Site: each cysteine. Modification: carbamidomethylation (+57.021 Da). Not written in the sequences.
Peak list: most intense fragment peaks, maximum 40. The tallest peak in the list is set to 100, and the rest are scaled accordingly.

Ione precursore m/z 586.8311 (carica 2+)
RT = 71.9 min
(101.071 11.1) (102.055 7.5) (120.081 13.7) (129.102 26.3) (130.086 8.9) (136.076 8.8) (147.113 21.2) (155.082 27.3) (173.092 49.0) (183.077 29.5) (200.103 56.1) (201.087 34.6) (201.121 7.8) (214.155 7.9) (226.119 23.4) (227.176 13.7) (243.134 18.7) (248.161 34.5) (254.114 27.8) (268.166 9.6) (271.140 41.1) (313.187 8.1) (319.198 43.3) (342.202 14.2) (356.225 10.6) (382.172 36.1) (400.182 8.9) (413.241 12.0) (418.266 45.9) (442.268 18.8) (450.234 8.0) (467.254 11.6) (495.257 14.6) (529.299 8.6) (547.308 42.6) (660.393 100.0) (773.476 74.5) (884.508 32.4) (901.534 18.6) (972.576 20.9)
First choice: EAAQILEVATK
Match confidence: very strong
Could also be: nothing close
Modifications: none
Monoisotopic mass: 1171.6449 Da
Bond coverage: 9 of 10
Species: Helicobacter cinaedi
Order not fixed by the main ion series: E1-A2
Fragment ions: 101.071 -> immonium Q; 102.055 -> a1; 129.102 -> y1-H2O; 130.086 -> y1-NH3; 147.113 -> y1; 173.092 -> a2; 183.077 -> b2-H2O; 200.103 -> internal AQ; 201.087 -> b2; 227.176 -> internal IL; 243.134 -> internal LE; 248.161 -> y2; 254.114 -> b3-H2O; 271.140 -> internal AAQ; 313.187 -> internal AQI; 319.198 -> y3; 342.202 -> internal LEV; 382.172 -> b4-H2O; 400.182 -> b4; 413.241 -> internal LEVA; 418.266 -> y4; 442.268 -> y8-H2O++; 495.257 -> b5-H2O; 529.299 -> y5-H2O; 547.308 -> y5; 660.393 -> y6; 773.476 -> y7; 884.508 -> y8-NH3; 901.534 -> y8; 972.576 -> y9

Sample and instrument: The sample derives from Helicobacter cinaedi CCUG 18818 = ATCC BAA-847. Proteome of Helicobacter cinaedi strain BAA-847 was profiled under standard culture conditions and after 24 h infection of M1-type macrophages derived from donor blood, to find proteins linked to pathogenicity and foam cell formation. Bacterial cells lysed in SDS/urea, reduced with DTT, alkylated with iodoacetamide, trypsin digested, StageTip desalted; nanoLC on 50 cm C18 column, Q Exactive HF-X DDA top-15 HCD; Mascot and X! Tandem search. Peptides were generated by digestion with trypsin.